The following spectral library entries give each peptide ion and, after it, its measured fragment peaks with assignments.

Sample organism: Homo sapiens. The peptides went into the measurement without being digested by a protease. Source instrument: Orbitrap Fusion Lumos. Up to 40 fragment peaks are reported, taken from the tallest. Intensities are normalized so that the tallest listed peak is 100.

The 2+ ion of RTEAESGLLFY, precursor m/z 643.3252
120.08,25 = imm F
136.08,3 = imm Y
165.06,2
182.08,8 = y1+
233.17,3 = internal LF-CO
261.16,2 = internal LF
329.15,19 = y2+
587.28,2 = b5+
634.81,1 = p-NH3++
713.32,4 = b7-H2O+
731.33,18 = b7+
816.42,7 = a8+
844.42,56 = b8+
929.51,21 = a9+
939.49,1 = b9-H2O+
957.50,100 = b9+
1076.58,6 = a10+
1084.54,1
1104.57,17 = b10+
Confidence: very high, 99%

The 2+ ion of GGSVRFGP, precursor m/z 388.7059
104.07,17
110.07,21
115.05,10 = b2+
116.07,36 = y1+
120.08,17 = imm F
122.08,21
129.10,11
136.97,15
154.99,17
156.98,11
159.11,15
173.09,22 = y2+
214.99,52
216.98,100
230.96,17
232.96,8
248.97,88
250.97,46
266.98,13
308.98,25
310.96,14
310.97,46
370.22,9
457.25,16 = b5+
476.26,80 = y4+
535.30,8
547.30,11
575.33,62 = y5+
604.32,10 = b6+
633.35,9 = a7+
643.33,8 = b7-H2O+
661.34,15 = b7+
662.36,68 = y6+
701.38,33 = y7-H2O+
718.43,8
746.42,18
777.34,9
855.49,9
998.51,10
1087.56,18
Confidence: very high, 99%

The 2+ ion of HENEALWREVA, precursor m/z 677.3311
110.07,6 = imm H
120.08,1
129.10,4
136.08,2
199.18,1
239.11,2 = a2+
249.10,1 = b2-H2O+
267.11,7 = b2+
474.27,1 = y4+
510.20,1 = b4+
581.23,1 = b5+
660.35,2 = y5+
694.32,2 = b6+
773.43,2 = y6+
844.47,4 = y7+
973.51,3 = y8+
1036.50,2 = b8+
1087.56,21 = y9+
1165.54,5 = b9+
1216.60,16 = y10+
1227.57,2
1236.62,2 = a10+
1264.61,8 = b10+
1282.62,1
1317.64,2
1335.65,4
1336.63,1
1353.66,100 = p+
Confidence: very high, 99%

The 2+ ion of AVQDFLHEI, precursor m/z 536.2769
101.07,9 = imm Q
110.07,9 = imm H
120.08,9 = imm F
129.10,12
143.12,83 = a2+
166.09,5
171.11,30 = b2+
178.15,9
205.12,13
243.13,6 = y2-H2O+
244.09,7 = internal QD
251.15,6 = internal LH
267.11,8 = internal HE
299.06,14
299.17,5 = b3+
380.19,5 = y3-H2O+
398.20,43 = y3+
398.22,4 = internal FLH
415.04,5
511.29,19 = y4+
513.25,9 = internal DFLH
596.28,6
624.28,11
641.31,11
642.29,12
654.42,9
658.36,27 = y5+
752.34,12
753.32,18
767.51,14
770.35,18
773.39,60 = y6+
825.52,14
838.41,4
866.41,4
866.57,10
883.43,76 = y7-H2O+
884.42,73 = y7-NH3+
901.44,100 = y7+
1000.51,13 = y8+
Confidence: very high, 99%